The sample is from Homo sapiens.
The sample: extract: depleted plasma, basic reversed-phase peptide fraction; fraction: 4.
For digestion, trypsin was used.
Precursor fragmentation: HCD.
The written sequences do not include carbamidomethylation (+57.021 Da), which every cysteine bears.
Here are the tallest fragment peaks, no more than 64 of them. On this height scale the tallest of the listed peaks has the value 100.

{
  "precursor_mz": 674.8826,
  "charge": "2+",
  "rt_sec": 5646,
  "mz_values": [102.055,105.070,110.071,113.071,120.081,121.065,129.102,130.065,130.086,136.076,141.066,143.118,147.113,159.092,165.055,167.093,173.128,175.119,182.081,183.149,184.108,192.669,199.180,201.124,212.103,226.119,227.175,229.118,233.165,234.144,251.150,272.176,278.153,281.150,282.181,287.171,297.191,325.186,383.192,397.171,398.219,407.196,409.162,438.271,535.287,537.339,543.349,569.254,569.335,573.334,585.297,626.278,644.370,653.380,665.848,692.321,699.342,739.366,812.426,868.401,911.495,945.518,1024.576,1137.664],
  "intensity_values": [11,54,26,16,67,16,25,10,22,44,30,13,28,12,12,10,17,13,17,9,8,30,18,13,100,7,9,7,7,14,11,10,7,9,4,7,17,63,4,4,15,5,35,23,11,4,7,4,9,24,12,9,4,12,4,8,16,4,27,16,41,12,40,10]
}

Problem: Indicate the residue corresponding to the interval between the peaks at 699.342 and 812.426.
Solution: Difference 113.084, in line with leucine or isoleucine (L/I) (residue mass 113.084).

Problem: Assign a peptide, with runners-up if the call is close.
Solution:
1) (+43.01)-PALLVLNHETAK - 0.99

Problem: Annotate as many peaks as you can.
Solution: 147.113 is y1, 585.297 is y5, 699.342 is y6, 812.426 is y7, 911.495 is y8, 1024.576 is y9, 1137.664 is y10, 569.335 is y10++, 141.066 is b1, 212.103 is b2, 325.186 is b3, 438.271 is b4, 537.339 is b5, 129.102 is y1-H2O, 130.086 is y1-NH3, 201.124 is y2-NH3, 113.071 is a1, 184.108 is a2, 297.191 is a3, 199.180 is LL-CO internal, 227.175 is LL internal, 102.055 is imm. E, 110.071 is imm. H

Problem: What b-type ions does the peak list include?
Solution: b1, b2, b3, b4 and b5.

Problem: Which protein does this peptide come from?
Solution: Cholesteryl ester transfer protein (CETP, P11597), residues 35 to 46.